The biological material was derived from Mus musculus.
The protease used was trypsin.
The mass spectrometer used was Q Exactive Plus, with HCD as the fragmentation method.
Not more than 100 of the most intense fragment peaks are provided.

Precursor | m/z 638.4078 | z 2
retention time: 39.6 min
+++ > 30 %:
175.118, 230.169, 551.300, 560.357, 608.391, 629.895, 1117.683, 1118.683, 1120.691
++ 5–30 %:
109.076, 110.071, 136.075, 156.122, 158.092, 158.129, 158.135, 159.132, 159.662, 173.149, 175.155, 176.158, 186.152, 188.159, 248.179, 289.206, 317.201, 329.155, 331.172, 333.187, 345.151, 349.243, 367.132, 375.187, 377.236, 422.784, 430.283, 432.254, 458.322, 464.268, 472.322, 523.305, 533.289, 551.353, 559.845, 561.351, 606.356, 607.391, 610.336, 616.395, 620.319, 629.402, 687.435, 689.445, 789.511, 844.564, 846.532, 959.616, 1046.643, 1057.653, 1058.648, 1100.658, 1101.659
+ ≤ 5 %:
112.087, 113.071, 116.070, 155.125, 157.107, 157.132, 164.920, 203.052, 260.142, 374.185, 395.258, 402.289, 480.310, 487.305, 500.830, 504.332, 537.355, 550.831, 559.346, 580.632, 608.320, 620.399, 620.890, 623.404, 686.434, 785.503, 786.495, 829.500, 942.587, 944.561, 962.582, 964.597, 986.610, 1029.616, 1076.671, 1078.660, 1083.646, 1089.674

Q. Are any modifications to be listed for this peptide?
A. Yes, as follows: a TMT 6/10/11-plex tag on the N-terminus and a TMT 6/10/11-plex tag on K4.

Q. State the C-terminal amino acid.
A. R, that is, arginine.

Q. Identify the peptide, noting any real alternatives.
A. (+229.16)-SLGK(+229.16)VGTR [firm]

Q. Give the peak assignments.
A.
Imm-R-NH3 112.087
y(1)-H2O 157.107
y(1)-NH3 158.092
y(1) 175.118
intact tag 230.169
a(1) 289.206
b(1) 317.201
y(3) 333.187
y(5)++ 395.258
a(2) 402.289
b(4)++ 422.784
b(2) 430.283
y(4) 432.254
b(5)++ 472.322
y(7)++ 480.310
b(3) 487.305
b(6)++ 500.830
b(7)++ 551.353
p-H2O++ 629.402
p-NH3++ 629.895
y(5) 789.511
y(6)-NH3 829.500
b(4) 844.564
y(6) 846.532
y(7)-NH3 942.587
y(7) 959.616